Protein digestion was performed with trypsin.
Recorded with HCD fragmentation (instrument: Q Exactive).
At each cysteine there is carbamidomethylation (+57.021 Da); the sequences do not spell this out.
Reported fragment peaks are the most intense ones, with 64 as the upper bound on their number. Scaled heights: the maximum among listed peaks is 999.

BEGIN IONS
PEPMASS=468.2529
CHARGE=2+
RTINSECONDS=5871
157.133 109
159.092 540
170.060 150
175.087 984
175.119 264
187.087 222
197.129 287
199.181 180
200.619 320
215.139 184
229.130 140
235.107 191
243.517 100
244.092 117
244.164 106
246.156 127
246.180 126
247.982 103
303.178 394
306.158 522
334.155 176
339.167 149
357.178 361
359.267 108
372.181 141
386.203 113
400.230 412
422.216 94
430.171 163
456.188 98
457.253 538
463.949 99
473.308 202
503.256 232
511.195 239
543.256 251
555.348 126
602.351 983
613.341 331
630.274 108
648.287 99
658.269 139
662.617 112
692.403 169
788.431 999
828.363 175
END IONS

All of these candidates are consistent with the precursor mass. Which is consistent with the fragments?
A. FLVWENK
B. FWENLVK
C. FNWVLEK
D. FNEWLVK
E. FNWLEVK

Chosen: B (FWENLVK). b and y ions that find a matching peak: 1 for A, 6 for B, 1 for C, 3 for D and 2 for E.

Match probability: 99%
Marked peaks: y2 at 246.18, y3 at 359.27, y4 at 473.31, y5 at 602.35, y6 at 788.43, b2 at 334.16, y6-NH3^2 at 386.20, a2 at 306.16, internal ENL-H2O at 339.17, internal ENL at 357.18, internal WEN at 430.17, internal WENL at 543.26, immonium W at 159.09